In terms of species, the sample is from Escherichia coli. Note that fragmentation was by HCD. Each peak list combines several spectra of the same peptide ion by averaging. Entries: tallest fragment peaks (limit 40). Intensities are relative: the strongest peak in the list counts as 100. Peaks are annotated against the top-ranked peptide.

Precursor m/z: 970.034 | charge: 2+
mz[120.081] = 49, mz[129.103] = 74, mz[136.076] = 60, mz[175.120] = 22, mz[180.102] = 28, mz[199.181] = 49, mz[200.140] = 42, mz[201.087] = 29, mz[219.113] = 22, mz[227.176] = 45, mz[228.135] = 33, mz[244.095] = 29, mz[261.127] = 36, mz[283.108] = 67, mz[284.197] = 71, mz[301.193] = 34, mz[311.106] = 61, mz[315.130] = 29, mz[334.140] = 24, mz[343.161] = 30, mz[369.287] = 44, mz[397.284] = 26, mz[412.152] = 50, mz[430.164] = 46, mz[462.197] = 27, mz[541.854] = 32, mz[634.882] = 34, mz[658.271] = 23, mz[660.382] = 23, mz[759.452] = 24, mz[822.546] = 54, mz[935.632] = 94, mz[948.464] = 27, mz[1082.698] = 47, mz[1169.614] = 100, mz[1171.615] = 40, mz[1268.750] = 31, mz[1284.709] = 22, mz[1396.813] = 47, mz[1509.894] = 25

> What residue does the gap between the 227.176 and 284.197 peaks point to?
Gap: 57.021 | Match: glycine (G) | Residue mass: 57.021

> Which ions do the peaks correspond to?
Imm-F 120.08
Imm-Y 136.08
a2 199.18
int FA 219.11
b2 227.18
int DQ 244.10
int IM[Oxidation] 261.13
int M[Oxidation]Y-CO 283.11
b3 284.20
int M[Oxidation]Y 311.11
int ADQ 315.13
int FAD 334.14
a4 369.29
b4 397.28
y3-H2O 412.15
y3 430.16
int FADQ 462.20
b10^2+ 541.85
b12^2+ 634.88
b8 822.55
b9 935.63
b10 1082.70
b12 1268.75
b13 1396.81
b14 1509.89

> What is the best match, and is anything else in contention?
ILGLKPTVIFADQIM[Oxidation]YT
Certainty: secure
Other candidates: n/a